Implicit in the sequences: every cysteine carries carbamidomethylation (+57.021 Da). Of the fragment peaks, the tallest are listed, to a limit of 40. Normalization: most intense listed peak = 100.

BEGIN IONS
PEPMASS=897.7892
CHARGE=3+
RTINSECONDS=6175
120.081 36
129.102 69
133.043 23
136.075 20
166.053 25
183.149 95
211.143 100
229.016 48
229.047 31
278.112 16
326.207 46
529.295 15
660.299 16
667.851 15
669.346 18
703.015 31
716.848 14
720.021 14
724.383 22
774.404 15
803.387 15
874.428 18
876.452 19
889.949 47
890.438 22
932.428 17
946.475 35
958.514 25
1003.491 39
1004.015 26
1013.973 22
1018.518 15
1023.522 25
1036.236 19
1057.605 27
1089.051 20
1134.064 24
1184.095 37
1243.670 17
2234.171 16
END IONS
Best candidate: KVEKDSTGLVNYLTDDLNTCVPLP
Probability: 90%
Modifications: only the fixed ones; Precursor mass error: -0.6 ppm; Backbone bonds with an ion: 9 of 23; Protein match: Ankyrin-2 (ANK2, Q01484); Organism: Homo sapiens; Precursor neutral mass: 2690.346 Da; Order taken from the database: K1-L9, N11-Y12, T14-D16, T19-C20, P22-P24
Peak assignments: b2-NH3 211.14; b16 2+ 889.95; y3 326.21; b18 2+ 1003.49; b17 2+ 946.48; b10 1057.61; b9 958.51; b20 2+ 1134.06; Imm-C(cam) 133.04; b13 2+ 724.38; Imm-Y 136.08; b6-H2O 669.35; b10 2+ 529.30; b12 2+ 667.85

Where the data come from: Sample organism: Homo sapiens. Sample conditions: material: frontal cortex; clinical group: Alzheimer's disease. Enzymatic digestion was performed using Lys-N. Instrument and fragmentation method: Orbitrap Eclipse, HCD.